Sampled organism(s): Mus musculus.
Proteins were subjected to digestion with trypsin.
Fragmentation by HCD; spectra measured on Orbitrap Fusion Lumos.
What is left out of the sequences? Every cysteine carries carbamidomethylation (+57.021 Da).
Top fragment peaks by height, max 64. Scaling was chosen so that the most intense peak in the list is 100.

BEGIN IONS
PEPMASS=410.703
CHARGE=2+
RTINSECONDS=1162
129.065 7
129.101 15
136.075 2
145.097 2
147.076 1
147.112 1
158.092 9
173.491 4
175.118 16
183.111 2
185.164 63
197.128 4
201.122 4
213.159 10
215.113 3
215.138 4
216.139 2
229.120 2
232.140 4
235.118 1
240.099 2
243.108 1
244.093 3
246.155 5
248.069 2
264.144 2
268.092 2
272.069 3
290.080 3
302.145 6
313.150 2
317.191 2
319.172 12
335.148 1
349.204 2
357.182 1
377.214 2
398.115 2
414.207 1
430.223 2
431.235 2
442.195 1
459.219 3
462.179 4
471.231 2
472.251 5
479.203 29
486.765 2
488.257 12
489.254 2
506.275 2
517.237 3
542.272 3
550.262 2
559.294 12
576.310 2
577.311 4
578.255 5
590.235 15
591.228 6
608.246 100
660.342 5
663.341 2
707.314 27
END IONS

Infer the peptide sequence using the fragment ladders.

Neutral precursor mass: 819.391 Da, from m/z 410.703 at charge 2+.

The y series goes from the C-terminus, and its starting value is water plus a proton (19.018):
y1 175.118: +156.100 = R
y2 232.140: +57.022 = G
y3 319.172: +87.032 = S
y4 479.203: +160.031 = C(+57.02)
y5 608.246: +129.043 = E
y6 707.314: +99.068 = V
Last y ion to MH+: 113.08 = L/I

Peptide matched to the spectrum: LVECSGR, computed mass 819.391 Da. The masses do not tell L from I, so that choice is not read from the ladders.

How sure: near certain
Annotated peaks: 175.118: y1; 232.140: y2; 319.172: y3; 479.203: y4; 608.246: y5; 707.314: y6; 213.159: b2; 158.092: y1-NH3; 215.113: y2-NH3; 302.145: y3-NH3; 462.179: y4-NH3; 590.235: y5-H2O; 185.164: a2; 201.122: internal VE-CO; 229.120: internal VE; 248.069: internal CS; 272.069: internal EC-H2O; 290.080: internal EC